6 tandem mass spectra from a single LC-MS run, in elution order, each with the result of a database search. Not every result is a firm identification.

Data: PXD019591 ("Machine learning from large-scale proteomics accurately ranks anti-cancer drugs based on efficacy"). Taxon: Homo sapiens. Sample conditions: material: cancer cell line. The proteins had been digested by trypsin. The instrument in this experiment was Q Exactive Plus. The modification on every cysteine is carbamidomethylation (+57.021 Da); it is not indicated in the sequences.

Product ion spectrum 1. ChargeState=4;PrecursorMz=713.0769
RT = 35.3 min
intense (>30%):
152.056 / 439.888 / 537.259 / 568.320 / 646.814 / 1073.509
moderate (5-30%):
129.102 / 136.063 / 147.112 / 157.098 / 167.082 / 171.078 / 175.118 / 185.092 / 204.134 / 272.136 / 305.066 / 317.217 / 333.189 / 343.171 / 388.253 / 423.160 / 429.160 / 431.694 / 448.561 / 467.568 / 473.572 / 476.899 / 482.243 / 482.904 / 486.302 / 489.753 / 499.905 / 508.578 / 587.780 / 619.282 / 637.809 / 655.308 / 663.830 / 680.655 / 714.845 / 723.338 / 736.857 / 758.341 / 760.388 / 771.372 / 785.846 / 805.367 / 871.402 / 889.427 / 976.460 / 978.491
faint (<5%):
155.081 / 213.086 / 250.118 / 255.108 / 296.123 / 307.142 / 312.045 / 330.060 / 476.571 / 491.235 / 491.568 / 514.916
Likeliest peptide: DRAPKPPTDGSTS[Phospho]PTSTPSEDQEALGK
Confidence in the match: 0.75
Lower-ranked matches: DRAPKPPTDGS[Phospho]TSPTSTPSEDQEALGK (0.10); DRAPKPPTDGST[Phospho]SPTSTPSEDQEALGK (0.10)
Localization is not certain.
Taxon: Homo sapiens
Measured neutral mass: 2848.278 Da
Identified fragments (best match):
y1-H2O 129.102
y1 147.112
internal-PS-CO 157.098
internal-PS-H2O 167.082
internal-PS 185.092
y2 204.134
b2-NH3 255.108
b2 272.136
y3 317.217
b6^2 333.189
b3 343.171
y4 388.253
internal-PSED 429.160
b9^2 489.753
y10^2 537.259
b5 568.320
y11^2 587.780
b13-H3PO4^2 646.814
y7 760.388
b15-H2O^2 785.846
y8-H2O 871.402
y8 889.427
y9 976.460
b9 978.491
y10 1073.509

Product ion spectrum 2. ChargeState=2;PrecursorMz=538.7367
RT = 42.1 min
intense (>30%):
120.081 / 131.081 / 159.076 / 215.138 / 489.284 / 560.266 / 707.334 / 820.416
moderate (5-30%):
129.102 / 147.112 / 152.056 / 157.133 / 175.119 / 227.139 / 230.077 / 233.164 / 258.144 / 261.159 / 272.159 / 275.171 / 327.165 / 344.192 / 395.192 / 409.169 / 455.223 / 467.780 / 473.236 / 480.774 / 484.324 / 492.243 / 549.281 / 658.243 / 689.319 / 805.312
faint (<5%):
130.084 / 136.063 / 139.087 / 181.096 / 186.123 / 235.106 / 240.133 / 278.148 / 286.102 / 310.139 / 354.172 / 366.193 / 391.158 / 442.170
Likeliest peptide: SALFSES[Phospho]QK
Confidence in the match: 0.98
Mods: phosphorylation on S7
Chemical formula: C43H70N11O19P
Precursor mass error: +0.1 ppm
Intensity explained: 68%
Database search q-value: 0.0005
Taxon: Homo sapiens
Measured neutral mass: 1075.459 Da
Identified fragments:
F immonium 120.081
y1-H2O 129.102
y1-NH3 130.084
a2 131.081
y1 147.112
b2 159.076
internal-LF-CO 233.164
internal-FS 235.106
y2-NH3 258.144
internal-LF 261.159
b3 272.159
y2 275.171
y3-H3PO4 344.192
y6-H3PO4^2 354.172
y3 442.170
y4-H3PO4 473.236
y5-H3PO4 560.266
y5 658.243
y6-H3PO4 707.334
y6 805.312
y7-H3PO4 820.416

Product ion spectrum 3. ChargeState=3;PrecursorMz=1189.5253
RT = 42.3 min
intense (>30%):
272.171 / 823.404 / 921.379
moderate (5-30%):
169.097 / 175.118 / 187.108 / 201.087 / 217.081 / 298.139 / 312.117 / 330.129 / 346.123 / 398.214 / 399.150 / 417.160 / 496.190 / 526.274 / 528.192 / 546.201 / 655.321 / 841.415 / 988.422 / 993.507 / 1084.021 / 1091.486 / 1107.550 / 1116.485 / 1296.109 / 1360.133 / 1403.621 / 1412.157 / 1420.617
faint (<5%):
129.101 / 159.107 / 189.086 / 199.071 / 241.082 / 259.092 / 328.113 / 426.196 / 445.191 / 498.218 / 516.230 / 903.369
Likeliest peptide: VSEEAESQQQWDTSKGEQVSQNGLPAEQGS[Phospho]PR
Confidence in the match: 0.90
Mods: phosphorylation on S30
Chemical formula: C143H225N44O61P
Precursor mass error: -1.5 ppm
Intensity explained: 85%
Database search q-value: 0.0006
Taxon: Homo sapiens
Measured neutral mass: 3565.554 Da
Identified fragments:
b2-H2O 169.097
y1 175.118
b2 187.108
internal-TS 189.086
internal-SE-H2O 199.071
internal-EA 201.087
internal-SE 217.081
internal-EE-H2O 241.082
internal-EE 259.092
y2 272.171
b3-H2O 298.139
internal-EEA-H2O 312.117
internal-SEE-H2O 328.113
internal-EEA 330.129
internal-SEE 346.123
y4-H3PO4 398.214
internal-SEEA 417.160
internal-PAEQ 426.196
b4 445.191
y4 496.190
b5-H2O 498.218
b5 516.230
y5-H3PO4 526.274
y6-H3PO4 655.321
y8-H3PO4 823.404
y8-H2O 903.369
y8 921.379
b9 988.422
y10-H3PO4 993.507
y21-H3PO4^2 1084.021
y10 1091.486
y11-H3PO4 1107.550
b10 1116.485
y13 1420.617

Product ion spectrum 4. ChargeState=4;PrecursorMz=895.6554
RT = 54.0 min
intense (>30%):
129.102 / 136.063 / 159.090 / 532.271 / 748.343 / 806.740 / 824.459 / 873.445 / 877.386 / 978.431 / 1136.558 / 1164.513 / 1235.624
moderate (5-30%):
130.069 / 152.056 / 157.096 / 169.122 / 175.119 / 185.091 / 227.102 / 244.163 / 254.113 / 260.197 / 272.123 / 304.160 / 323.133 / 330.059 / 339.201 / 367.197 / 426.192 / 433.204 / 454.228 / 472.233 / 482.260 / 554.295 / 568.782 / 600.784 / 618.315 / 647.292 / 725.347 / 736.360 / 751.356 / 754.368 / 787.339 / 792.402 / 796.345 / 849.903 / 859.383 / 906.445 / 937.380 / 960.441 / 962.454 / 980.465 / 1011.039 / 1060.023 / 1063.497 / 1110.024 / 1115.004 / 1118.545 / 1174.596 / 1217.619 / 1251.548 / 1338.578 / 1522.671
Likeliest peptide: EAKPGAAEPEVGVPSSLSPSS[Phospho]PSSSWTETDVEER
Confidence in the match: 0.90
Mods: phosphorylation on S21
Chemical formula: C148H232N39O62P
Precursor mass error: -0.4 ppm
Intensity explained: 61%
Taxon: Homo sapiens
Measured neutral mass: 3578.592 Da
Identified fragments:
internal-VG-CO 129.102
internal-VG 157.096
W immonium 159.090
y1 175.119
internal-PS 185.091
internal-EP 227.102
internal-AAE-H2O 254.113
internal-AAE 272.123
y2 304.160
y3 433.204
internal-PEVGV 482.260
y4 532.271
b6 554.295
b12^2 568.782
b13^2 618.315
y5 647.292
b8-H2O 736.360
y6 748.343
b8 754.368
y14-H3PO4^2 796.345
y7-H2O 859.383
y7 877.386
y16^2 937.380
b10-H2O 962.454
y8 978.431
b10 980.465
b12-H2O 1118.545
b12 1136.558
y9 1164.513
b13-H2O 1217.619
b13 1235.624
y10 1251.548
y11 1338.578
y13 1522.671

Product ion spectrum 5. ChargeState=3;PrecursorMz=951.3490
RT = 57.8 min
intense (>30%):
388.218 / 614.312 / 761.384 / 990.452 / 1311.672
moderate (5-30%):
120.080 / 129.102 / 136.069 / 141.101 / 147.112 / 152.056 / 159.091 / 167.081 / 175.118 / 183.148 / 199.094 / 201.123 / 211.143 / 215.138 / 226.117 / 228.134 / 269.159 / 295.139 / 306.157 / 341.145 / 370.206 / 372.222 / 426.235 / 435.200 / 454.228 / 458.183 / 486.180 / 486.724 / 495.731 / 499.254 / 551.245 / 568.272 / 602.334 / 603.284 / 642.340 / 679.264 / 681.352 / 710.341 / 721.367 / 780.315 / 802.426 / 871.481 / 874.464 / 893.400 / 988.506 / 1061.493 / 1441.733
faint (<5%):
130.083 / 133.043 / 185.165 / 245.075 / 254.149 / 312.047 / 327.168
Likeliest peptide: EMGWQEDSENDET[Phospho]CAPLTEDEMR
Confidence in the match: 0.55
Lower-ranked matches: EMGWQEDS[Phospho]ENDETCAPLTEDEMR (0.35)
Localization is not certain.
Taxon: Homo sapiens
Measured neutral mass: 2851.025 Da
Identified fragments (best match):
C(cam) immonium 133.043
W immonium 159.091
y1 175.118
y2 306.157
y3 435.200
b4-H2O 486.180
y8-H2O^2 486.724
y8^2 495.731
y5 679.264
y6 780.315
y7 893.400
y8 990.452
y9 1061.493

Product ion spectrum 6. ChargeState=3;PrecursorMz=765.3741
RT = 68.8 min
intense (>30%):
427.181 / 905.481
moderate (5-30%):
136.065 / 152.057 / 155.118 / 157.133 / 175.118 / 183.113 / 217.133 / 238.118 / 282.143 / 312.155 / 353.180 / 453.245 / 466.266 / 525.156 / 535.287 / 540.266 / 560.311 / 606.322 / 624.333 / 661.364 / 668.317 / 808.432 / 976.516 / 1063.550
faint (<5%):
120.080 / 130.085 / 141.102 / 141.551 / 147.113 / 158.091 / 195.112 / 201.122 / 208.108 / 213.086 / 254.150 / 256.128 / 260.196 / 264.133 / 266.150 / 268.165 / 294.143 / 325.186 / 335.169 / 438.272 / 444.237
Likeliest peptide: S[Phospho]IEDLQPPSALSAPFTNSLAR
Confidence in the match: 0.98
Mods: phosphorylation on S1
Chemical formula: C97H157N26O36P
Precursor mass error: +0.6 ppm
Intensity explained: 76%
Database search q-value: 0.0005
Taxon: Homo sapiens
Measured neutral mass: 2293.100 Da
Identified fragments:
F immonium 120.080
y1-NH3 158.091
y1 175.118
b2-H3PO4 183.113
internal-PP 195.112
internal-LS 201.122
internal-PSA-H2O 238.118
internal-PSA 256.128
internal-PPS-H2O 264.133
internal-PPS 282.143
b3-H3PO4 312.155
internal-PPSA 353.180
b4-H3PO4 427.181
y8-H2O^2 444.237
y8^2 453.245
internal-PPSAL 466.266
b4 525.156
b5-H3PO4 540.266
y5 560.311
y12^2 624.333
y6 661.364
b6-H3PO4 668.317
y7 808.432
y8 905.481
y9 976.516
y10 1063.550